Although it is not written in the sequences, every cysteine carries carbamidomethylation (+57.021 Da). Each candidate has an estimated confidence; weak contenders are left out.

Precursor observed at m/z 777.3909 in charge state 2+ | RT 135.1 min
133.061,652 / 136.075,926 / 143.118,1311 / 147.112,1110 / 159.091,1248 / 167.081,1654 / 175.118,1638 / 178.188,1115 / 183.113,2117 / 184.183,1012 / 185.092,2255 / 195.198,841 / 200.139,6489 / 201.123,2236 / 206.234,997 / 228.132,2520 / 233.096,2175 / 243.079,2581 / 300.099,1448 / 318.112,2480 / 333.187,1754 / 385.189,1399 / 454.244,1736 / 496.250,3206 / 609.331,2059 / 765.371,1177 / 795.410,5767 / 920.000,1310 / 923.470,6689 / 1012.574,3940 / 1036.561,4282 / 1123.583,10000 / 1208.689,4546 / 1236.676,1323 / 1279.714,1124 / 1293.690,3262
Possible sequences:
- EMGLSLQWLYSAR: secure
Elemental formula: C70H108N18O20S; Theoretical neutral mass: 1552.7708 Da; Error: -2.3 ppm; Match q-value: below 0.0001; Precursor neutral mass: 1552.767 Da; Order not fixed by the main ion series: E1-M2, S11-A12
Annotated peaks:
133.061,652 ? / 136.075,926 imm. Y / 143.118,1311 ? / 147.112,1110 ? / 159.091,1248 imm. W / 167.081,1654 ? / 175.118,1638 y1 / 178.188,1115 ? / 183.113,2117 int(LS-H2O) / 184.183,1012 ? / 185.092,2255 ? / 195.198,841 ? / 200.139,6489 ? / 201.123,2236 int(LS) / 206.234,997 ? / 228.132,2520 ? / 233.096,2175 a2 / 243.079,2581 b2-H2O / 300.099,1448 b3-H2O / 318.112,2480 b3 / 333.187,1754 y3 / 385.189,1399 ? / 454.244,1736 ? / 496.250,3206 y4 / 609.331,2059 y5 / 765.371,1177 ? / 795.410,5767 y6 / 920.000,1310 ? / 923.470,6689 y7 / 1012.574,3940 ? / 1036.561,4282 y8 / 1123.583,10000 y9 / 1208.689,4546 ? / 1236.676,1323 y10 / 1279.714,1124 ? / 1293.690,3262 y11

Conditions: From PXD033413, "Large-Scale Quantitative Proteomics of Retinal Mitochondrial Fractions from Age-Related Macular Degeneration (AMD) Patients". Source species: Homo sapiens. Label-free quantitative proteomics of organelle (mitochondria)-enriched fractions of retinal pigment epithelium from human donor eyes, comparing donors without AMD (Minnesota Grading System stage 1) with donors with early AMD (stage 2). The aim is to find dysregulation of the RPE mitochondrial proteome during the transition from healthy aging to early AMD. Recorded for this sample: material: retinal pigment epithelium, organelle-enriched fraction; clinical group: no AMD (Minnesota Grading System stage 1). Proteolysis was carried out with trypsin. Acquired on Orbitrap Fusion Lumos.